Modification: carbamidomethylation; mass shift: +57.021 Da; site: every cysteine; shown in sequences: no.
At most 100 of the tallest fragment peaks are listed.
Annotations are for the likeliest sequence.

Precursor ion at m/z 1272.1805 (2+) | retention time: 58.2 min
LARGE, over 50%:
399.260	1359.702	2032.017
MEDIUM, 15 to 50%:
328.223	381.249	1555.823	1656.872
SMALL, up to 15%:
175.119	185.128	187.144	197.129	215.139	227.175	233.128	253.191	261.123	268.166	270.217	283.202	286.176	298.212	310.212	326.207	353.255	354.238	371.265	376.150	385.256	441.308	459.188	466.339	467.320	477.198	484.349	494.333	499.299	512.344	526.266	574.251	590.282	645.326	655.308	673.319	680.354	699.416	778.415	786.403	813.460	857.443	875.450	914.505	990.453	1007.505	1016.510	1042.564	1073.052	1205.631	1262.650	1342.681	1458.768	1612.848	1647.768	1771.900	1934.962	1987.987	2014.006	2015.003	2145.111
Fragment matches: y1 +R (175.119), y3 +PL (385.256), y4 +N (499.299), y6 +TV (699.416), y7 +N (813.460), y8 +T (914.505), y9 +Q (1042.564), y10 +Y (1205.631), y11 +G (1262.650), y12 +P (1359.702), y12(2+) (680.354), y13 +V (1458.768), y14 +P (1555.823), y14(2+) (778.415), y15 +T (1656.872), y16 +D (1771.900), y17 +Y (1934.962), y18 +P (2032.017), y18(2+) (1016.510), y19 +I (2145.111), y19(2+) (1073.052), b2 +TI (215.139), b3 +L (328.223), b4 +A (399.260), b5 +I (512.344), y12-17 (1342.681), y18-18 (2014.006), y18-17 (2015.003), y18-18(2+) (1007.505), b2-18 (197.129), b3-18 (310.212), b4-18 (381.249), b5-18 (494.333), a2 (187.144), a4 (371.265), a5 (484.349), int(LA) (185.128), int(IL) (227.175), int(PY-28) (233.128), int(PY) (261.123), int(ILA) (298.212), int(PYD) (376.150), int(PYDT) (477.198), int(PYDTP) (574.251), int(PYDTPV) (673.319)
Top hit: TILAIPYDTPVPGYQTNTVNPLR, high, 99%
Calculated mass: 2542.3431 Da
Precursor mass error: +1.3 ppm
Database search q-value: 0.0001
Protein: Alpha-1,4 glucan phosphorylase (glgP, P73546)
Location: 239-261
Precursor neutral mass: 2542.346 Da
Residues the ladder does not order: T1-I2, T18-V19, P21-L22

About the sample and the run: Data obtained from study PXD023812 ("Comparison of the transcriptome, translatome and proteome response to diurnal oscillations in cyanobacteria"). Sample from Synechocystis sp. PCC 6803 substr. GT-I. Conditions of this sample: strain: PCC 6803 substrain GT-I; material: cells; medium: BG-11; setting: turbidostat photobioreactor, artificial day-night light regime, 7% CO2. Enzyme used for proteolysis: trypsin. The mass spectrometer used was Q Exactive HF, with HCD as the fragmentation method.